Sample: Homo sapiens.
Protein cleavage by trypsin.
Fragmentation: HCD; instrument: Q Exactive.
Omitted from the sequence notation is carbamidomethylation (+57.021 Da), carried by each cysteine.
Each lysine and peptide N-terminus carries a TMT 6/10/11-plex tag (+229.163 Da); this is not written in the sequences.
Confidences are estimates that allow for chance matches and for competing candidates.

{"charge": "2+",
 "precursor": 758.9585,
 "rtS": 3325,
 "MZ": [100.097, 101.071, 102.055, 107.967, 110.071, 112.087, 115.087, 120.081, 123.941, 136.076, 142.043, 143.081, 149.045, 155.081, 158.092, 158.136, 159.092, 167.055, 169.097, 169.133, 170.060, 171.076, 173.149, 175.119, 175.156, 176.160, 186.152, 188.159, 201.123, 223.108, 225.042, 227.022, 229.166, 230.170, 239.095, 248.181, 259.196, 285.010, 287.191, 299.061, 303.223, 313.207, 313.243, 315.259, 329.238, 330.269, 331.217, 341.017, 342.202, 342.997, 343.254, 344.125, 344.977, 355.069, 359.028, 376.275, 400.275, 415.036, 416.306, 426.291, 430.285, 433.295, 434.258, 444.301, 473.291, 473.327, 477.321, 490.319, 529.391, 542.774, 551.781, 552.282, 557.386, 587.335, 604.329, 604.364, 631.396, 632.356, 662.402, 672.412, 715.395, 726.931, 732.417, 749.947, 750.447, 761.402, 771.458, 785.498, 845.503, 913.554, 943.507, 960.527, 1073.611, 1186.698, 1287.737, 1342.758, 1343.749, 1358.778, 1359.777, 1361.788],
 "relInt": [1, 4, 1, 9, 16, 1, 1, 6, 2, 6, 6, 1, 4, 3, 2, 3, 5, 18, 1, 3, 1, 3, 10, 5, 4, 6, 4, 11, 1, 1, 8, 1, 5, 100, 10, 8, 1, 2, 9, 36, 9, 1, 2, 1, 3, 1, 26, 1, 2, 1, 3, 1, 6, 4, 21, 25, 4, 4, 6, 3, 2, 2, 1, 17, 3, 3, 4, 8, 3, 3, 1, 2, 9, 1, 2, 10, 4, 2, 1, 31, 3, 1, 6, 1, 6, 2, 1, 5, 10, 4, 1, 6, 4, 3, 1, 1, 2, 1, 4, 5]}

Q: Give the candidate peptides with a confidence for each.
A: TLLDLQNNK - 99%

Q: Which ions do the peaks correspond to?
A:
| m/z | ion |
|---|---|
| 376.275 | y1 |
| 490.319 | y2 |
| 604.364 | y3 |
| 732.417 | y4 |
| 845.503 | y5 |
| 960.527 | y6 |
| 1073.611 | y7 |
| 1186.698 | y8 |
| 331.217 | b1 |
| 444.301 | b2 |
| 557.386 | b3 |
| 672.412 | b4 |
| 785.498 | b5 |
| 913.554 | b6 |
| 473.291 | y2-NH3 |
| 587.335 | y3-NH3 |
| 715.395 | y4-NH3 |
| 943.507 | y6-NH3 |
| 426.291 | b2-H2O |
| 303.223 | a1 |
| 416.306 | a2 |
| 529.391 | a3 |
| 749.947 | precursor-H2O^2+ |
| 750.447 | precursor-NH3^2+ |
| 342.202 | int LLD |
| 101.071 | Q immonium |
| 230.170 | whole tag |

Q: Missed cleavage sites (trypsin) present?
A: None were missed.

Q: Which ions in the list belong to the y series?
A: y1, y2, y3, y4, y5, y6, y7 and y8.

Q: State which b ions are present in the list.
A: b1, b2, b3, b4, b5 and b6.